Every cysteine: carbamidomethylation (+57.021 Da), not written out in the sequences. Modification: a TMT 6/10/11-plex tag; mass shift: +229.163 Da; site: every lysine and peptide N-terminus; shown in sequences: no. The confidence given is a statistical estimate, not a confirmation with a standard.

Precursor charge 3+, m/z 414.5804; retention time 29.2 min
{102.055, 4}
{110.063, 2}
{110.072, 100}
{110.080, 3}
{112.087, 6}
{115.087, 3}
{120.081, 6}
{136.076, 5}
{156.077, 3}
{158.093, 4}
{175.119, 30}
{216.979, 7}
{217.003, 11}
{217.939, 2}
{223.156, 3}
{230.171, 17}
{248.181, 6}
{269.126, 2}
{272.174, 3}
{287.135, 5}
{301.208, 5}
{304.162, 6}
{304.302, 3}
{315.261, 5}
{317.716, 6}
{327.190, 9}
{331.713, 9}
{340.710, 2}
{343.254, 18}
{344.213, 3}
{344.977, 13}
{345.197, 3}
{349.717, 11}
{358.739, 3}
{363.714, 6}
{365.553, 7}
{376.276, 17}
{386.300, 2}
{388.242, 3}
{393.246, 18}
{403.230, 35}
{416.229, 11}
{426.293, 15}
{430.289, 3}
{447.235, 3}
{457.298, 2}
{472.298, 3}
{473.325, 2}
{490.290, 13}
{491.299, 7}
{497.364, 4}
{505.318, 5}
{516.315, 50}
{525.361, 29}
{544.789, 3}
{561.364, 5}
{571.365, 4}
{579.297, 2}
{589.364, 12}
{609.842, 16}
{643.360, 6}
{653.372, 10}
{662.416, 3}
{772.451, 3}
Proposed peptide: LM[+15.9949]VHLVER [confident]
Theoretical neutral mass: 1240.7165 Da
Matched intensity: 64%
From protein: non-specific serine/threonine protein kinase (Stk25, A0A8I5ZQ80)
Protein positions: 416-423
Neutral mass: 1240.719 Da
Fragment ions: 102.055 (immonium E); 110.072 (immonium H); 112.087 (immonium R-NH3); 158.093 (y1-NH3+); 175.119 (y1+); 230.171 (cleaved tag); 287.135 (y2-NH3+); 304.162 (y2+); 315.261 (a1+); 327.190 (y5++); 343.254 (b1+); 363.714 (b4++); 393.246 (p-CH4SO+++); 403.230 (y3+); 426.293 (b2-CH4SO+); 490.290 (b2+); 516.315 (y4+); 525.361 (b3-CH4SO+); 561.364 (a3+); 589.364 (b3+); 653.372 (y5+); 662.416 (b4-CH4SO+)

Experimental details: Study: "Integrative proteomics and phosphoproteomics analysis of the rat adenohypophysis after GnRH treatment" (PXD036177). The sample analysed here came from Rattus norvegicus. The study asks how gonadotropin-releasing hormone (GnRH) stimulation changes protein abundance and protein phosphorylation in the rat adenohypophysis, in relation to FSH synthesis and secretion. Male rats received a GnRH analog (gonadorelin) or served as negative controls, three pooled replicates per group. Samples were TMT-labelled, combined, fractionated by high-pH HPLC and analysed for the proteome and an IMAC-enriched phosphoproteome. Sample conditions: material: adenohypophysis; multiplexed conditions: negative control and GnRH (gonadorelin) treated. Protein cleavage by trypsin. For these measurements the instrument was Q Exactive HF and fragmentation was done by HCD.